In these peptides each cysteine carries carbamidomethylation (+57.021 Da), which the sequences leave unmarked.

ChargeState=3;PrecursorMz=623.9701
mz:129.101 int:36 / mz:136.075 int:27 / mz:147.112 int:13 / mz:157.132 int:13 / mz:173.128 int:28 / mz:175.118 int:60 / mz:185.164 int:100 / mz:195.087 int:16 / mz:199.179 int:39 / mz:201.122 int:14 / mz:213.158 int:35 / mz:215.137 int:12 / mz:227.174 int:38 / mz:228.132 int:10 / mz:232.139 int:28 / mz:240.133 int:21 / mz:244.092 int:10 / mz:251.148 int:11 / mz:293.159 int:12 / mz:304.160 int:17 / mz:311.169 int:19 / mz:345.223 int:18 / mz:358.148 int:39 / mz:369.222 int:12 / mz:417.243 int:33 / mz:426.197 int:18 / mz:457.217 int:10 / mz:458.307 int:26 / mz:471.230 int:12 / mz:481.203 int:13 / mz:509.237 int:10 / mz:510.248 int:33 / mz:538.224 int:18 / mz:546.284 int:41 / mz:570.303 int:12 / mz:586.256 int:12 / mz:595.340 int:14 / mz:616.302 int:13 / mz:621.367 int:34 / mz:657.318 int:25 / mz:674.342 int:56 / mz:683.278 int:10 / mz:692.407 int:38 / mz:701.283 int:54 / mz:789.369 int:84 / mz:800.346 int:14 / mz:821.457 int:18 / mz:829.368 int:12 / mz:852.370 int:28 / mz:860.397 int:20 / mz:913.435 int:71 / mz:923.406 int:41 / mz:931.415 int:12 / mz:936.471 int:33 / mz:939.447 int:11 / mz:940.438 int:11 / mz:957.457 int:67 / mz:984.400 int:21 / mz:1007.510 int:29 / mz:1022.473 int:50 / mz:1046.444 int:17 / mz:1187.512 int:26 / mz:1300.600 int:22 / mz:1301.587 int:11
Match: IVYGHLDDPAN(deam)QEIER, 98%
Modified residues: deamidation on N11 | Elemental formula: C81H124N22O29 | Calculated monoisotopic mass: 1868.8905 Da | Error: -1.1 ppm | Bond coverage: 11 of 15 | Species: Mus musculus | Observed mass: 1868.888 Da
What each peak is: Imm-Y (136.075), y_1 (175.118), a_2 (185.164), int GH (195.087), b_2 (213.158), int N(deam)Q (244.092), int HL (251.148), y_2 (304.160), int YGH (358.148), y_3 (417.243), b_8^2 (457.217), int YGHL (471.230), int HLDD (481.203), y_4 (546.284), b_5 (570.303), y_5-NH3 (657.318), y_5 (674.342), y_6 (789.369), y_14^2 (829.368), y_7 (860.397), b_8 (913.435), y_8-H2O (939.447), y_8-NH3 (940.438), y_8 (957.457), y_10 (1187.512), y_11 (1300.600)

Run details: The sample was prepared from Mus musculus. Conditions of this sample: treatment: proximity labeling with Lamp1 bait. Digested with trypsin. Instrument used: Q Exactive. Fragmentation used: HCD.